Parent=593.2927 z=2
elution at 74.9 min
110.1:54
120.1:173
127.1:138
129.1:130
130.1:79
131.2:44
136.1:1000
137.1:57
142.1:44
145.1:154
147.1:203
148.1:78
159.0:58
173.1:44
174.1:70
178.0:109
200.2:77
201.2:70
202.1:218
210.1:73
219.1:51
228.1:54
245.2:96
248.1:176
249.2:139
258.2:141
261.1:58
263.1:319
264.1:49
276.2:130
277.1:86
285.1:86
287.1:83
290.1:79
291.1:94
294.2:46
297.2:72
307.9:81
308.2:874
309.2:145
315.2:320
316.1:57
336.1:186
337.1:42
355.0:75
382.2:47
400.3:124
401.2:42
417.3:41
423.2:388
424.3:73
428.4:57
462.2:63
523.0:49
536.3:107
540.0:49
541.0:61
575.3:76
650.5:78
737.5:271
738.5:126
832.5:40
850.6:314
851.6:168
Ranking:
1. [Carbamidomethyl]-DYLSNIFEK, 75%
2. D[Carbamidomethyl]YLSNIFEK, 15%
Same sequence; the site is what is uncertain.
Precursor neutral mass: 1184.571 Da
Interpreted peaks, assuming the first: 136.1 -> imm(Y); 308.2 -> a2; 423.2 -> y3; 850.6 -> y7; 737.5 -> y6; 147.1 -> y1; 336.1 -> b2; 120.1 -> imm(F); 851.6 -> y7 M+1; 145.1 -> a1; 258.2 -> y2-H2O; 276.2 -> y2; 129.1 -> y1-H2O; 738.5 -> y6 M+1; 536.3 -> y4; 424.3 -> y3 M+1; 173.1 -> b1; 832.5 -> y7-H2O

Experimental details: Proteolysis was carried out with trypsin. MS/MS fragmentation: HCD. Fragments were measured at unit resolution, so match them within 0.5 m/z.